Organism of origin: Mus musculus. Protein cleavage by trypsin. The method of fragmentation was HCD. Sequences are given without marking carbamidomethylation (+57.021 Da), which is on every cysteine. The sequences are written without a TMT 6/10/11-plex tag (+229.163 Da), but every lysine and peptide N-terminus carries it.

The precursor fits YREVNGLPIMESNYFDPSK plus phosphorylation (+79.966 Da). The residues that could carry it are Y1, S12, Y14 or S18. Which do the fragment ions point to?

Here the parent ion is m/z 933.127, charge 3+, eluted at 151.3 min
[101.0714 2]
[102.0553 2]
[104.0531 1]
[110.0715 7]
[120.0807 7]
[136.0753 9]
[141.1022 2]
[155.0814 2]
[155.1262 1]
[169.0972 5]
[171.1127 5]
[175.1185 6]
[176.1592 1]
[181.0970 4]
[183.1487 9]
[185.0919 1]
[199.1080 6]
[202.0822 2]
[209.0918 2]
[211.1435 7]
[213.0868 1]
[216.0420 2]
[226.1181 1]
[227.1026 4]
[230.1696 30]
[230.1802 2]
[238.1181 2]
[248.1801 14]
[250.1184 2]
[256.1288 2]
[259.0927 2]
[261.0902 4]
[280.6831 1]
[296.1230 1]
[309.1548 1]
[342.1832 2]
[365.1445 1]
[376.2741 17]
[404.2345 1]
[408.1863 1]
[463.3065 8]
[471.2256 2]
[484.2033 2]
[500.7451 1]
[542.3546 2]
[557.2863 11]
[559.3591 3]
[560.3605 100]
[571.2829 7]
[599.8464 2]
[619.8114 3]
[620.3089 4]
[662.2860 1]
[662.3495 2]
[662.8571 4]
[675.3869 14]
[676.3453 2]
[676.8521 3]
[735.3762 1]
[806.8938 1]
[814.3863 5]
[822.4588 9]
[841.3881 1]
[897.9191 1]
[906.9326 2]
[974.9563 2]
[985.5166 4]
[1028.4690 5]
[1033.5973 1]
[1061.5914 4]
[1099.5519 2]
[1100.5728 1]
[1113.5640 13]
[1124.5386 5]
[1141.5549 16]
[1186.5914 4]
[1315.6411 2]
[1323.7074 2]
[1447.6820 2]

Fits Y1, not S12: b7^2 at 571.2829, b6 at 1028.4690 and b7 at 1141.5549. Ion(s) b7^2 at 571.2829, b6 at 1028.4690 and b7 at 1141.5549: match for Y1, no match for Y14. y3 at 560.3605, y4 at 675.3869 and b7 at 1141.5549 will fit Y1 but will not fit S18. So it is Y1: Y(ph)REVNGLPIMESNYFDPSK.

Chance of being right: 0.99
Peak identities: 376.2741 -> y1 +K; 463.3065 -> y2 +S; 560.3605 -> y3 +P; 280.6831 -> y3^2; 675.3869 -> y4 +D; 822.4588 -> y5 +F; 985.5166 -> y6 +Y; 1099.5519 -> y7 +N; 1186.5914 -> y8 +S; 1315.6411 -> y9 +E; 1028.4690 -> b6; 1141.5549 -> b7 +L; 571.2829 -> b7^2; 619.8114 -> b8^2 +P; 676.3453 -> b9^2 +I; 906.9326 -> b13^2; 542.3546 -> y3-18; 1124.5386 -> b7-17; 841.3881 -> b12-17^2; 897.9191 -> b13-18^2; 1113.5640 -> a7; 171.1127 -> internal GL; 183.1487 -> internal LP-28; 185.0919 -> internal PS; 202.0822 -> internal SN; 211.1435 -> internal LP; 213.0868 -> internal DP; 261.0902 -> internal ME; 342.1832 -> internal PIM; 365.1445 -> internal SNY; 471.2256 -> internal PIME; 102.0553 -> imm E; 104.0531 -> imm M; 120.0807 -> imm F; 136.0753 -> imm Y; 216.0420 -> imm Y(ph); 230.1696 -> whole tag; 620.3089 -> b8^2 iso1